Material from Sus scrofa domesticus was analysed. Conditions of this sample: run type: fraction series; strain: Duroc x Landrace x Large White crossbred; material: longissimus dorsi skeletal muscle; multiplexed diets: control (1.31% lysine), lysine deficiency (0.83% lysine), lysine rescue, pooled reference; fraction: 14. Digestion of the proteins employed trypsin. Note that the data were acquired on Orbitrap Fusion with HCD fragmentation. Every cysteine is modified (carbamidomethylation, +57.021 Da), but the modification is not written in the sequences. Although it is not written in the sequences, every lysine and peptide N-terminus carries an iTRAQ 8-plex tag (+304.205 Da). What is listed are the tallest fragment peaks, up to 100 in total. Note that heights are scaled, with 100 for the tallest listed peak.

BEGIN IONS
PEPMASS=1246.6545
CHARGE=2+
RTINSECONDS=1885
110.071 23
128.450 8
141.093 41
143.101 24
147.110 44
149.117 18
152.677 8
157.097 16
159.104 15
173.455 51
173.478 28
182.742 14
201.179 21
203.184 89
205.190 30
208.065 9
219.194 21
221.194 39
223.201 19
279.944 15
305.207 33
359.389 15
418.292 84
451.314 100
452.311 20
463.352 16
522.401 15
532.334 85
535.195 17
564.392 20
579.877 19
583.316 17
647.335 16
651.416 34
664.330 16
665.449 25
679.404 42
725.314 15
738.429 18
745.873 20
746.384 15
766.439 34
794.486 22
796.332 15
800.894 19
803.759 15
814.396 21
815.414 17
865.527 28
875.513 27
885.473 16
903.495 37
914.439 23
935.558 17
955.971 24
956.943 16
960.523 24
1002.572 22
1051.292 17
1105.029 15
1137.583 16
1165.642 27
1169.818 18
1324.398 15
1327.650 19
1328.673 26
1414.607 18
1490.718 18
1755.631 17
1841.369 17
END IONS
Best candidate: LNFSHGTHEYHAETIK
Probability: 99%
Mods: only the fixed ones
Monoisotopic mass: 2491.3069 Da
Precursor mass error: -5.0 ppm
Share of listed intensity explained: 43%
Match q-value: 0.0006
Protein's organism: Sus scrofa
Ion assignments: 110.071 [immonium H] | 418.292 [b1] | 451.314 [y1] | 532.334 [b2] | 564.392 [y2] | 651.416 [a3] | 664.330 [b9++] | 665.449 [y3] | 679.404 [b3] | 745.873 [b10++] | 766.439 [b4] | 794.486 [y4] | 814.396 [b11++] | 865.527 [y5] | 885.473 [b5-H2O] | 903.495 [b5] | 914.439 [b13++] | 955.971 [b14-H2O++] | 960.523 [b6] | 1002.572 [y6] | 1165.642 [y7] | 1327.650 [b9] | 1490.718 [b10]